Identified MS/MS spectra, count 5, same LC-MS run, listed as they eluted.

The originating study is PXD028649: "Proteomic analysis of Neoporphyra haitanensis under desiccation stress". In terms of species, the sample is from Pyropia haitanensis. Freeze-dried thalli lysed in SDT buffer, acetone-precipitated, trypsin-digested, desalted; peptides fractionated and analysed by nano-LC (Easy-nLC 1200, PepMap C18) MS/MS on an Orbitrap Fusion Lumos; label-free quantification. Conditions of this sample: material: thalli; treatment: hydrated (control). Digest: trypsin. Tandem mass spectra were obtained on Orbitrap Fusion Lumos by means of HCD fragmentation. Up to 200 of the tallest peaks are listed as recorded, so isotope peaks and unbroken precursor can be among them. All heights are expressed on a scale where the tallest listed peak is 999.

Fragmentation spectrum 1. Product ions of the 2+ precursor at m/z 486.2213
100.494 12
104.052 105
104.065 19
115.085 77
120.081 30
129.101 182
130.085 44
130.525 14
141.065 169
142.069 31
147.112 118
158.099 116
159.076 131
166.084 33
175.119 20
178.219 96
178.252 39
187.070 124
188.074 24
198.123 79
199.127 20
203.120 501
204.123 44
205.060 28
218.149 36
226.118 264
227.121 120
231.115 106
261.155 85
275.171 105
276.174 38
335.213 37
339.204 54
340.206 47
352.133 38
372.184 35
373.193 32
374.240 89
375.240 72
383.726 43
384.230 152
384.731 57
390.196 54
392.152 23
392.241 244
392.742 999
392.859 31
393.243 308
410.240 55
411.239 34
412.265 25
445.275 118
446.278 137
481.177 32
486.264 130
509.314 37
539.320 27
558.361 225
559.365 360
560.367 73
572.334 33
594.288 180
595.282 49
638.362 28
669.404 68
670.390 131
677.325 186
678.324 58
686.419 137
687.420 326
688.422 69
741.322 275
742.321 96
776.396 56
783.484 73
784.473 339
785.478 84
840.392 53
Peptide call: MVM(+15.99)GFENK
Estimated confidence: almost certain
Mods: oxidation on M3
Cleavages seen: 6 of 7
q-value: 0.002
Assigned peaks: 147.112 [y1+]; 261.155 [y2+]; 390.196 [y3+]; 594.288 [y5+]; 741.322 [y6+]; 840.392 [y7+]; 231.115 [b2+]; 129.101 [y1-H2O+]; 130.085 [y1-NH3+]; 372.184 [y3-H2O+]; 677.325 [y6-CH4SO+]; 776.396 [y7-CH4SO+]; 203.120 [a2+]; 352.133 [internal-M(+15.99)GF]; 481.177 [internal-M(+15.99)GFE]; 104.052 [imm M]; 120.081 [imm F]; 204.123 [a2+ iso1]; 678.324 [y6-CH4SO+ iso1]; 742.321 [y6+ iso1]
Probable second peptide in the scan: ADPQLAVGAK (2+, m/z 485.27): 187.070 [b2+]; 218.149 [y2+]; 275.171 [y3+]; 374.240 [y4+]; 445.275 [y5+]; 558.361 [y6+]; 686.419 [y7+]

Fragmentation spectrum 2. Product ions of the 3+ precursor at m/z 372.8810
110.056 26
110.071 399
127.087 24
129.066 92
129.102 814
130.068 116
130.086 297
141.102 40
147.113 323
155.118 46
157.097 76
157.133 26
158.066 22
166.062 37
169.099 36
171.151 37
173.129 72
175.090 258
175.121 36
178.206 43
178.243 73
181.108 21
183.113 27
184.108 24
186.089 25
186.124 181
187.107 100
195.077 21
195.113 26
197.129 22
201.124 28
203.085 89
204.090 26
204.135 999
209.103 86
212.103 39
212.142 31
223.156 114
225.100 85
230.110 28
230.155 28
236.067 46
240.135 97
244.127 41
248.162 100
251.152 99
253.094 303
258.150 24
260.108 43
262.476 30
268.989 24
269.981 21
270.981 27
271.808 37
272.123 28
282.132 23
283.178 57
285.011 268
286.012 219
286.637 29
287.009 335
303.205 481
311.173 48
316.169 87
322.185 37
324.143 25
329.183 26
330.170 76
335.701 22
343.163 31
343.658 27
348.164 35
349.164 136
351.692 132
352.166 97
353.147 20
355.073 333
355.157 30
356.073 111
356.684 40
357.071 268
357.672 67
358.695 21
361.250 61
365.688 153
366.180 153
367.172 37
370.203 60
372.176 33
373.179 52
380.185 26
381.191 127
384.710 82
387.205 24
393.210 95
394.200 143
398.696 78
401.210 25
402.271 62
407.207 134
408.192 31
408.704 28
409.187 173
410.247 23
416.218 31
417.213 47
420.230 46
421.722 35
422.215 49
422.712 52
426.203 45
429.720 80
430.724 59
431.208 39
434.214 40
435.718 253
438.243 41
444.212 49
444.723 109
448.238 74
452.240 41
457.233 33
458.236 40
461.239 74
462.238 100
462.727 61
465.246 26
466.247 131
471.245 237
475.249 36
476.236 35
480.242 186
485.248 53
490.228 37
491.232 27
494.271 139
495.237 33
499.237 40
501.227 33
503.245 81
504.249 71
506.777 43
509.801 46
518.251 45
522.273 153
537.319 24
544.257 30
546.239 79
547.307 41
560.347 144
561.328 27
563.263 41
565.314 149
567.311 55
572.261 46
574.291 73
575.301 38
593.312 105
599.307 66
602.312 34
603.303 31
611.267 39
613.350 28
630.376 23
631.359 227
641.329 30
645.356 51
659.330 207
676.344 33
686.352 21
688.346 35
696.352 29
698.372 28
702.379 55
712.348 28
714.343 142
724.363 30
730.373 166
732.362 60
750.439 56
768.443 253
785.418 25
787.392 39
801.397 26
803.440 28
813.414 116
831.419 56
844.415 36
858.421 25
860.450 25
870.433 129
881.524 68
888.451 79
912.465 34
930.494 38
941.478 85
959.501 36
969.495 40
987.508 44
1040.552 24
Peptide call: KDEAQALLTK
Estimated confidence: highly likely
Mods: none
Cleavages seen: 6 of 9
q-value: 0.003
Assigned peaks: 147.113 [y1+]; 248.162 [y2+]; 361.250 [y3+]; 244.127 [b2+]; 444.212 [b4+]; 572.261 [b5+]; 286.637 [b5++]; 129.102 [y1-H2O+]; 130.086 [y1-NH3+]; 230.155 [y2-H2O+]; 355.157 [b3-H2O+]; 426.203 [b4-H2O+]; 416.218 [a4+]
Probable second peptide in the scan: MAGVDHIHAGTVVGK (4+, m/z 373.70): 203.085 [b2+]; 204.135 [y2+]; 260.108 [b3+]; 303.205 [y3+]; 402.271 [y4+]; 560.347 [y6+]; 611.267 [b6+]; 768.443 [y8+]; 881.524 [y9+]

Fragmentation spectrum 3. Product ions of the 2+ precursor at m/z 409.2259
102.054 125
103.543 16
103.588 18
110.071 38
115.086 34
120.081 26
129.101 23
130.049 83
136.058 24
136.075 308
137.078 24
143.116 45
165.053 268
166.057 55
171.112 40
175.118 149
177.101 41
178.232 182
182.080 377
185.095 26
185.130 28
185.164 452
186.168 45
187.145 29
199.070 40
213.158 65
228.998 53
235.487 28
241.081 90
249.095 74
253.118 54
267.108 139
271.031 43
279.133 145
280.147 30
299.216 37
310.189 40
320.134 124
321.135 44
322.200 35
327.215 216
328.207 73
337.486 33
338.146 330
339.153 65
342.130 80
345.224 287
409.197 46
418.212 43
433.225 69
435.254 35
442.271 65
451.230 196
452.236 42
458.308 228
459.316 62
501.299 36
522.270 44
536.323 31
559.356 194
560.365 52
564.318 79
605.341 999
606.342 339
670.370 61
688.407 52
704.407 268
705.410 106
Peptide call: (+42.01)-SETLGLR
Estimated confidence: highly likely
Mods: acetylation on the N-terminus
Cleavages seen: 5 of 6
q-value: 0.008
Assigned peaks: 175.118 [y1+]; 345.224 [y3+]; 458.308 [y4+]; 559.356 [y5+]; 688.407 [y6+]; 130.049 [b1+]; 327.215 [y3-H2O+]; 241.081 [b2-H2O+]; 342.130 [b3-H2O+]; 102.054 [a1+]; 459.316 [y4+ iso1]

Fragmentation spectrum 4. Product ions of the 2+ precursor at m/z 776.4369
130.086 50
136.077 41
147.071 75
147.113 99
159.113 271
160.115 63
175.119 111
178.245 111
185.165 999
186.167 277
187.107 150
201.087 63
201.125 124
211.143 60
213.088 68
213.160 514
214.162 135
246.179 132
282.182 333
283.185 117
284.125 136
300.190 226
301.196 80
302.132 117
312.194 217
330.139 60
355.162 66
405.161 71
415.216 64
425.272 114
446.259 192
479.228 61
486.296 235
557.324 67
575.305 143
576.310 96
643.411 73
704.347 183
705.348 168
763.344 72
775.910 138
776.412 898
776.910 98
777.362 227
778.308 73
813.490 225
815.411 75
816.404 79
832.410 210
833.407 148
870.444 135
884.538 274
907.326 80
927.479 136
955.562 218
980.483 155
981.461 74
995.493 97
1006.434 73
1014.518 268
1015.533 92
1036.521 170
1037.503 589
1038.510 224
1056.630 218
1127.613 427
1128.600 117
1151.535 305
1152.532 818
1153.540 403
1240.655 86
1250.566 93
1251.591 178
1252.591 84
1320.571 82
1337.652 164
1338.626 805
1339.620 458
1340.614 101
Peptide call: TPLIISGPSEAPIEK
Estimated confidence: almost certain
Mods: none
Cleavages seen: 8 of 14
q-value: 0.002
Assigned peaks: 147.113 [y1+]; 486.296 [y4+]; 557.324 [y5+]; 870.444 [y8+]; 927.479 [y9+]; 1014.518 [y10+]; 1127.613 [y11+]; 1240.655 [y12+]; 312.194 [b3+]; 425.272 [b4+]; 130.086 [y1-NH3+]

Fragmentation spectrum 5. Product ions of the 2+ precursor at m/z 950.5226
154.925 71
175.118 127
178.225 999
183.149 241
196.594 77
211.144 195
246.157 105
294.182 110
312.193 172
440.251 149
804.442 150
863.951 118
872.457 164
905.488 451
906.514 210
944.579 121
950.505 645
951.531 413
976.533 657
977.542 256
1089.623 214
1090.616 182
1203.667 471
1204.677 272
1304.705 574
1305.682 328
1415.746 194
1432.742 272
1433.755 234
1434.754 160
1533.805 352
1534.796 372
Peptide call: GVPLTQTNLATSLMNIAR
Estimated confidence: almost certain
Mods: none
Cleavages seen: 10 of 17
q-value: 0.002
Assigned peaks: 175.118 [y1+]; 246.157 [y2+]; 804.442 [y7+]; 905.488 [y8+]; 976.533 [y9+]; 1089.623 [y10+]; 1203.667 [y11+]; 1304.705 [y12+]; 1432.742 [y13+]; 1533.805 [y14+]; 1415.746 [y13-NH3+]; 863.951 [y16-NH3++]; 906.514 [b9-H2O+]; 183.149 [internal-PL-CO]; 211.144 [internal-PL]; 294.182 [internal-PLT-H2O]; 312.193 [internal-PLT]; 440.251 [internal-PLTQ]; 977.542 [y9+ iso1]; 1204.677 [y11+ iso1]; 1433.755 [y13+ iso1]; 1434.754 [y13+ iso2]; 1534.796 [y14+ iso1]